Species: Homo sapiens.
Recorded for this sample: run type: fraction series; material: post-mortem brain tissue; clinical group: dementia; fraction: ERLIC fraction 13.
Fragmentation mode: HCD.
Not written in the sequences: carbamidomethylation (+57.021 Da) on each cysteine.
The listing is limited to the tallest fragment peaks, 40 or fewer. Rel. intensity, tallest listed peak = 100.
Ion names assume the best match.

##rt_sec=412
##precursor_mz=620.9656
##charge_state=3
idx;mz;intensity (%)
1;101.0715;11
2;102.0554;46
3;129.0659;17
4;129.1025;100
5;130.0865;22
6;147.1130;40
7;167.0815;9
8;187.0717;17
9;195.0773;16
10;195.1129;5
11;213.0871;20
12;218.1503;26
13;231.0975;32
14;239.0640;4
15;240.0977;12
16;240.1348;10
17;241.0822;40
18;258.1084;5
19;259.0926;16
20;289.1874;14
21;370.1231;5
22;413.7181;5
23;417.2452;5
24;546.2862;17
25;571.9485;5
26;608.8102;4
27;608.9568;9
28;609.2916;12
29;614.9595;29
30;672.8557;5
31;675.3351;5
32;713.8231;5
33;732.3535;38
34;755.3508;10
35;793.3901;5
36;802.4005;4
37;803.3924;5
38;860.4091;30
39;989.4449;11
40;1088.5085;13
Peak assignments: 101.0715 -> immonium Q | 102.0554 -> a1 | 129.0659 -> internal GA | 129.1025 -> y1-H2O | 130.0865 -> y1-NH3 | 147.1130 -> y1 | 187.0717 -> internal EG | 218.1503 -> y2 | 231.0975 -> a2 | 240.0977 -> internal EQ-H2O | 241.0822 -> b2-H2O | 258.1084 -> internal EQ | 259.0926 -> b2 | 289.1874 -> y3 | 370.1231 -> b3-H2O | 417.2452 -> y4 | 546.2862 -> y5 | 608.8102 -> y12^2+ | 614.9595 -> parent-H2O^3+ | 672.8557 -> y13^2+ | 675.3351 -> y6 | 713.8231 -> b13-H2O^2+ | 732.3535 -> y7 | 755.3508 -> b6-H2O | 793.3901 -> y15-NH3^2+ | 803.3924 -> y8 | 860.4091 -> y9 | 989.4449 -> y10 | 1088.5085 -> y11
Proposed peptides:
1. EEEEKKVEGAGEEQAAK	secure, 99%
Modifications: none | Calculated mass: 1859.8749 Da | Backbone bonds with an ion: 14 of 16 | Organism: Homo sapiens | Stretches of unproven order: none